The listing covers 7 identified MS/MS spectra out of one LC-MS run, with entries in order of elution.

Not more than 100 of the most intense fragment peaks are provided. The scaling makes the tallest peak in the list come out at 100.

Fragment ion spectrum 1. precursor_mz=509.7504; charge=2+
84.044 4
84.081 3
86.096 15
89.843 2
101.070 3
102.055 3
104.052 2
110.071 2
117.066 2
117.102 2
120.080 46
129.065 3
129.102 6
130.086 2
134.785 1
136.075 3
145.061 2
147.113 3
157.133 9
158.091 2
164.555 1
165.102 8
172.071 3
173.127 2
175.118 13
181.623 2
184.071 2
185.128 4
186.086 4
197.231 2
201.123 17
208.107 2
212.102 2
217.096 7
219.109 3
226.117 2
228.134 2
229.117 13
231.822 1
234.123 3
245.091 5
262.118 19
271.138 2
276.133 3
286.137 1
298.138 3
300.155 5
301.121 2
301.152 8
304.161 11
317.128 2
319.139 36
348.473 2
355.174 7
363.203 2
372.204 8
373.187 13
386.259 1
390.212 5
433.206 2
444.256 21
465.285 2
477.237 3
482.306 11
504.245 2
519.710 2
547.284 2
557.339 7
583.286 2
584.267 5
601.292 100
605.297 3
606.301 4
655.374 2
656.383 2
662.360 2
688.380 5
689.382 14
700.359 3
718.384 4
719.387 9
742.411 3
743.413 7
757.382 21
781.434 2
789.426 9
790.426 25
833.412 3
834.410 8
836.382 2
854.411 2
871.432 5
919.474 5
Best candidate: FNGVPAEER (firm)
Peaks accounted for: [(175.118, "y1"), (304.161, "y2"), (433.206, "y3"), (504.245, "y4"), (601.292, "y5"), (301.152, "y5++"), (700.359, "y6"), (757.382, "y7"), (871.432, "y8"), (262.118, "b2"), (319.139, "b3"), (158.091, "y1-NH3"), (583.286, "y5-H2O"), (584.267, "y5-NH3"), (245.091, "b2-NH3"), (234.123, "a2"), (172.071, "NG internal"), (271.138, "NGV internal"), (298.138, "PAE internal"), (84.044, "imm(E-H2O)"), (102.055, "imm(E)"), (120.080, "imm(F)")]

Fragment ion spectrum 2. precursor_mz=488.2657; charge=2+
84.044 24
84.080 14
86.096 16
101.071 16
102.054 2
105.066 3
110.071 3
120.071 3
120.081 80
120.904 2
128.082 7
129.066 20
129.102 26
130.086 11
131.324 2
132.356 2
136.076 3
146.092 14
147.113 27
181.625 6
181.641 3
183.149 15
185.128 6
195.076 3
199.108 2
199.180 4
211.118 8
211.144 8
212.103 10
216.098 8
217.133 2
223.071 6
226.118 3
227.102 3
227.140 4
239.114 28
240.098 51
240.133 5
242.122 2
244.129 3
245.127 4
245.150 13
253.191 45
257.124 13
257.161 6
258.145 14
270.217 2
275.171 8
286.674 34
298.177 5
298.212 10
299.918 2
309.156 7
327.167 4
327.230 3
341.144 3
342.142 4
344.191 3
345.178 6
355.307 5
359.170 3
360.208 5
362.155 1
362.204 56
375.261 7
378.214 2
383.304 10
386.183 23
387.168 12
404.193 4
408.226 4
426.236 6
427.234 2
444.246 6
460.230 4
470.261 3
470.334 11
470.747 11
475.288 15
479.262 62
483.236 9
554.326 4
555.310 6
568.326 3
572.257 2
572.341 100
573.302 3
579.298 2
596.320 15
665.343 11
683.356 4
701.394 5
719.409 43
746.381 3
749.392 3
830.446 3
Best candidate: QQFPISQK (firm)
Peaks accounted for: [(147.113, "y1"), (275.171, "y2"), (362.204, "y3"), (475.288, "y4"), (572.341, "y5"), (286.674, "y5++"), (719.409, "y6"), (360.208, "y6++"), (257.124, "b2"), (404.193, "b3"), (129.102, "y1-H2O"), (130.086, "y1-NH3"), (257.161, "y2-H2O"), (258.145, "y2-NH3"), (344.191, "y3-H2O"), (345.178, "y3-NH3"), (554.326, "y5-H2O"), (555.310, "y5-NH3"), (701.394, "y6-H2O"), (830.446, "y7-NH3"), (239.114, "b2-H2O"), (240.098, "b2-NH3"), (386.183, "b3-H2O"), (387.168, "b3-NH3"), (483.236, "b4-H2O"), (596.320, "b5-H2O"), (683.356, "b6-H2O"), (101.071, "a1"), (479.262, "prec-H2O++"), (183.149, "PI-CO internal"), (211.144, "PI internal"), (216.098, "SQ internal"), (217.133, "FP-CO internal"), (245.127, "FP internal"), (298.177, "PIS internal"), (426.236, "PISQ internal"), (84.044, "imm(Q-NH3)"), (84.080, "imm(K-NH3)"), (86.096, "imm(L/I)"), (120.081, "imm(F)")]

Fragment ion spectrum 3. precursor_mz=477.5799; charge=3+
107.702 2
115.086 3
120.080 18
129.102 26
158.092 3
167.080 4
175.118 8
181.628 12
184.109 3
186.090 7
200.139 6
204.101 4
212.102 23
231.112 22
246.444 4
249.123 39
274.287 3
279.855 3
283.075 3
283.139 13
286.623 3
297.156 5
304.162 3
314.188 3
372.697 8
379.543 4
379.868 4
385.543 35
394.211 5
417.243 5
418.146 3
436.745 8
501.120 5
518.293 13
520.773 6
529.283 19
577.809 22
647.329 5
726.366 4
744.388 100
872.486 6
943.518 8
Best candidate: EFPNAKPETLER (firm)
Peaks accounted for: [(175.118, "y1"), (304.162, "y2"), (417.243, "y3"), (518.293, "y4"), (647.329, "y5"), (744.388, "y6"), (372.697, "y6++"), (872.486, "y7"), (436.745, "y7++"), (943.518, "y8"), (529.283, "y9++"), (577.809, "y10++"), (385.543, "y10+++"), (158.092, "y1-NH3"), (726.366, "y6-H2O"), (520.773, "y9-NH3++"), (249.123, "a2"), (184.109, "PN-CO internal"), (200.139, "AK internal"), (212.102, "PN internal"), (283.139, "PNA internal"), (120.080, "imm(F)")]

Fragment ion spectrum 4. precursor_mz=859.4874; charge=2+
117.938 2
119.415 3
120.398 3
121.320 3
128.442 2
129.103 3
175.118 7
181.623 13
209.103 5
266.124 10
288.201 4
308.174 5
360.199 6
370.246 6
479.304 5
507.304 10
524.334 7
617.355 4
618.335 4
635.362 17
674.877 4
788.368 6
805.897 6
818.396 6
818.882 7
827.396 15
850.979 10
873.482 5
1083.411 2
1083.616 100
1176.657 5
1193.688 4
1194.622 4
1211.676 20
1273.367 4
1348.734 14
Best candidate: KAVAHQPISIAIEAGGR (good)
Peaks accounted for: [(175.118, "y1"), (360.199, "y4"), (873.482, "y9"), (1083.616, "y11"), (1211.676, "y12"), (1348.734, "y13"), (674.877, "y13++"), (370.246, "b4"), (507.304, "b5"), (635.362, "b6"), (617.355, "b6-H2O"), (618.335, "b6-NH3"), (850.979, "prec-NH3++"), (209.103, "AH internal"), (266.124, "HQ internal"), (308.174, "VAH internal")]

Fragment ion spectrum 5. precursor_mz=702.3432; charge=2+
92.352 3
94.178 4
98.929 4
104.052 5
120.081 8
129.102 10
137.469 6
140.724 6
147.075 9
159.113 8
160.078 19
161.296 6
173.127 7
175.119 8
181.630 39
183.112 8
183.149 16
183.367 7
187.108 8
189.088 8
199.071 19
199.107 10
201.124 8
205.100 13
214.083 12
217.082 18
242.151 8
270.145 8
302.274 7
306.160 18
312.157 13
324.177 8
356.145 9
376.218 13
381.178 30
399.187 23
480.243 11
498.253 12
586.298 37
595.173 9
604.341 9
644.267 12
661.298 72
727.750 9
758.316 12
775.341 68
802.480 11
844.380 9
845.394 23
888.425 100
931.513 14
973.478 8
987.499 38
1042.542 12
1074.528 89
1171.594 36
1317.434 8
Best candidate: ESISVLNPEEMR (firm)
Peaks accounted for: [(175.119, "y1"), (306.160, "y2"), (661.298, "y5"), (775.341, "y6"), (888.425, "y7"), (987.499, "y8"), (1074.528, "y9"), (217.082, "b2"), (644.267, "y5-NH3"), (758.316, "y6-NH3"), (199.071, "b2-H2O"), (312.157, "b3-H2O"), (399.187, "b4-H2O"), (498.253, "b5-H2O"), (189.088, "a2"), (159.113, "SV-CO internal"), (173.127, "SI-CO internal"), (183.112, "SI-H2O internal"), (187.108, "SV internal"), (201.124, "SI internal"), (356.145, "PEE internal"), (104.052, "imm(M)")]

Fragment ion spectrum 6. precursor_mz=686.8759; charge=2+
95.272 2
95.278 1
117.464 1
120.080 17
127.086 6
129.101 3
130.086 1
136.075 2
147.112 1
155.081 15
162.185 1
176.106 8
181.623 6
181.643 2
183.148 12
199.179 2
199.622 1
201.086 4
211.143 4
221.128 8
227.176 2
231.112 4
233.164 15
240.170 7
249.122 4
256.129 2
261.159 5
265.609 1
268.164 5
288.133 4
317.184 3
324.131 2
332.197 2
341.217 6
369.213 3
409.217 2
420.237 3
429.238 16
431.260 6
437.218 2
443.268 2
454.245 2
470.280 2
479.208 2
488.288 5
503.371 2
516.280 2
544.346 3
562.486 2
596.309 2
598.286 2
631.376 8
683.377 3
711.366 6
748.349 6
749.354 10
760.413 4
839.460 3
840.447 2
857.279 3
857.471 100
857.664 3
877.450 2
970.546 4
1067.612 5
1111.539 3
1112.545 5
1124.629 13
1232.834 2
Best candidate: FTGPIPESIGNIK (firm)
Peaks accounted for: [(147.112, "y1"), (431.260, "y4"), (544.346, "y5"), (631.376, "y6"), (760.413, "y7"), (857.471, "y8"), (429.238, "y8++"), (970.546, "y9"), (1067.612, "y10"), (1124.629, "y11"), (249.122, "b2"), (516.280, "b5"), (129.101, "y1-H2O"), (130.086, "y1-NH3"), (839.460, "y8-H2O"), (840.447, "y8-NH3"), (420.237, "y8-H2O++"), (231.112, "b2-H2O"), (288.133, "b3-H2O"), (221.128, "a2"), (488.288, "a5"), (127.086, "GP-CO internal"), (155.081, "GP internal"), (183.148, "PI-CO internal"), (211.143, "PI internal"), (256.129, "TGP internal"), (268.164, "GPI internal"), (369.213, "TGPI internal"), (120.080, "imm(F)")]

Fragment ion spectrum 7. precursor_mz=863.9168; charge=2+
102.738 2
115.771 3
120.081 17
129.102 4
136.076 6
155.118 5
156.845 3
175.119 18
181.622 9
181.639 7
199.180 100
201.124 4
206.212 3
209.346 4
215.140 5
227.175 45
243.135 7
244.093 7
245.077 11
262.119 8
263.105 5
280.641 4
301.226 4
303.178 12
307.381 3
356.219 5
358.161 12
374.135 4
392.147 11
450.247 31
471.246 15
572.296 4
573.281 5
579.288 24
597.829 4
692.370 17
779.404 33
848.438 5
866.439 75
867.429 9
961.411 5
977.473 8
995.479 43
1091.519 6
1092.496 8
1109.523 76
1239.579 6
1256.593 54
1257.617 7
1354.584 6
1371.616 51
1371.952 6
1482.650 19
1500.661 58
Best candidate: LIEDFNESSLEFQR (firm)
Peaks accounted for: [(175.119, "y1"), (303.178, "y2"), (450.247, "y3"), (579.288, "y4"), (692.370, "y5"), (779.404, "y6"), (866.439, "y7"), (995.479, "y8"), (1109.523, "y9"), (1256.593, "y10"), (1371.616, "y11"), (1500.661, "y12"), (227.175, "b2"), (356.219, "b3"), (471.246, "b4"), (977.473, "y8-H2O"), (1091.519, "y9-H2O"), (1092.496, "y9-NH3"), (1354.584, "y11-NH3"), (1482.650, "y12-H2O"), (199.180, "a2"), (201.124, "SL internal"), (215.140, "IE-CO internal"), (243.135, "IE internal"), (244.093, "NE internal"), (245.077, "ED internal"), (262.119, "FN internal"), (263.105, "DF internal"), (358.161, "IED internal"), (374.135, "EDF-H2O internal"), (392.147, "EDF internal"), (120.081, "imm(F)")]

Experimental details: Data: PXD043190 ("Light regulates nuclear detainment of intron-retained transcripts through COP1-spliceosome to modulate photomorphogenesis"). Species of origin: Arabidopsis thaliana. The sample: genotype: DCS2 overexpression (YFP tag); treatment: immunoprecipitation bait DCS2 (YFP tag). Proteolytic enzyme: trypsin. Measured on Orbitrap Fusion (HCD).